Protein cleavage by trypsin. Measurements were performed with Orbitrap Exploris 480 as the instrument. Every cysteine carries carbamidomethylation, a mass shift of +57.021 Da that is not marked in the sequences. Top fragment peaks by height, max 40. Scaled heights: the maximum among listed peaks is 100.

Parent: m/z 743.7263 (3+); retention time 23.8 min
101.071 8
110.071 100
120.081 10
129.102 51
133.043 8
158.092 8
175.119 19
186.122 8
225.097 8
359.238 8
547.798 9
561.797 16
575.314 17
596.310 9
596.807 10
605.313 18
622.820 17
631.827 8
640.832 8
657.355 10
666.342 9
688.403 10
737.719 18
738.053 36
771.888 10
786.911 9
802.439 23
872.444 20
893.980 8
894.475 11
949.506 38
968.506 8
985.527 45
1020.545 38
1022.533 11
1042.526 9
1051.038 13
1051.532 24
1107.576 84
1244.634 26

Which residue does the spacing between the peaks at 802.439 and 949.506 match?
The residue matching the gap of 147.067 is phenylalanine (F), residue mass 147.068.

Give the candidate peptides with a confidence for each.
* KGQETISQLHSAFNLSELAR: near certain

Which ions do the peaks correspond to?
175.119 y1 +R | 359.238 y3 +LA | 575.314 y5 +SE | 688.403 y6 +L | 802.439 y7 +N | 949.506 y8 +F | 1020.545 y9 +A | 1107.576 y10 +S | 1244.634 y11 +H | 622.820 y11++ | 786.911 y14++ +SQL | 893.980 y16++ +TI | 1022.533 y18++ +QE | 1051.038 y19++ +G | 186.122 b2 +KG | 657.355 b6 | 872.444 b8 +SQ | 985.527 b9 +L | 561.797 b10++ +H | 605.313 b11++ +S | 640.832 b12++ +A | 158.092 y1-NH3 | 1042.526 y19-NH3++ | 968.506 b9-NH3 | 596.310 b11-H2O++ | 631.827 b12-H2O++ | 737.719 p-H2O+++ | 738.053 p-NH3+++ | 225.097 HS internal | 101.071 imm Q | 110.071 imm H | 120.081 imm F | 596.807 b11-H2O++ M+1 | 894.475 y16++ M+1 | 1051.532 y19++ M+1

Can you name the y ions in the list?
y1, y3, y5, y6, y7, y8, y9, y10, y11, y14, y16, y18 and y19.

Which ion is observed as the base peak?
Peak at m/z 110.071, assigned imm H: the immonium ion of histidine.

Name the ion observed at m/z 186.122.
At m/z 186.122: b2, corresponding to the first 2 residues (KG), charge 1+.